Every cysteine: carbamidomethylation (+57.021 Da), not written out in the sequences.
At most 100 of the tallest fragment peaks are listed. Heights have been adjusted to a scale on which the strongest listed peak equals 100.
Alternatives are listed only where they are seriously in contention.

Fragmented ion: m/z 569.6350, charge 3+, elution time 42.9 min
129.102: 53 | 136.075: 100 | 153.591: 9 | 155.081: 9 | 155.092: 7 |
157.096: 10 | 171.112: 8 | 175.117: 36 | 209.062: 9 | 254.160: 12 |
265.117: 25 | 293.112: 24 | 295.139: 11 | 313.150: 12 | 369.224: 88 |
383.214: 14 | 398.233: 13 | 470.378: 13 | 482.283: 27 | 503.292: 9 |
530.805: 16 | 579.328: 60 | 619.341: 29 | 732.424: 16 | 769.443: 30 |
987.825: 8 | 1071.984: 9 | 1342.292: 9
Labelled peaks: y1 175.117; y3 383.214; y4 482.283; y5 619.341; y6 732.424; y10^2+ 530.805; y11^2+ 579.328; b2 157.096; a2 129.102; internal PG 155.081; internal VA 171.112; internal YE-CO 265.117; internal YE 293.112; internal TPGG 313.150; Y immonium 136.075
What it could be:
1. GVYETPGGTILHVAHR, very high, 99%
Modified residues: none | Elemental formula: C76H119N23O22 | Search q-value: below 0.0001 | Protein: Argininosuccinate synthase (argG, A0A0K2G8A9) | Precursor neutral mass: 1705.883 Da

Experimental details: Sample species: Nitrospira moscoviensis. Recorded for this sample: run type: fraction series; strain: M-1; genome: NZ_CP011801.1; material: cells; medium: NOB mineral salts medium with nitrite; setting: membrane bioreactor, steady state; extract: soluble protein fraction, high pH reversed-phase fractionated; fraction: high pH fraction 8. Protease for the digest: trypsin. MS used: Q Exactive.